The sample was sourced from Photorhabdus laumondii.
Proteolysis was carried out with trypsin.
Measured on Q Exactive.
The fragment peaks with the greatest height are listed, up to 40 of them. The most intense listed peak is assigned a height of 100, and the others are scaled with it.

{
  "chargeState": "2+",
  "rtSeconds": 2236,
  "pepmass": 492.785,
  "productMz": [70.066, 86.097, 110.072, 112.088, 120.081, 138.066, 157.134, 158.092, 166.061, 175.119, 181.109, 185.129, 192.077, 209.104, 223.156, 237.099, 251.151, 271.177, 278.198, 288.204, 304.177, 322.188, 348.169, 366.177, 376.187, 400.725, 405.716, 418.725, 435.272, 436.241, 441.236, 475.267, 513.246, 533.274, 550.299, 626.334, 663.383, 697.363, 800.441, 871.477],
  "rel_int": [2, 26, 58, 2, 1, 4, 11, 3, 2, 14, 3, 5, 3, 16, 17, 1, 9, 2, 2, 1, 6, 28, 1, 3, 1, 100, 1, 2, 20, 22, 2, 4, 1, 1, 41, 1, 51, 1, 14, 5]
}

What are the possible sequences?
LAHIDFLR
Match confidence: 0.99

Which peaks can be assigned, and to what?
ion	m/z
y1	175.119
y2	288.204
y5	663.383
y6	800.441
y6^2	400.725
y7	871.477
y7^2	436.241
b2	185.129
b3	322.188
b4	435.272
b5	550.299
b6	697.363
y1-NH3	158.092
y2-NH3	271.177
y4-NH3	533.274
b3-H2O	304.177
a2	157.134
internal AH-CO	181.109
internal AH	209.104
internal HI-CO	223.156
internal HI	251.151
internal HID	366.177
internal IDF	376.187
internal HIDF	513.246
L/I immonium	86.097
H immonium	110.072
R-NH3 immonium	112.088
F immonium	120.081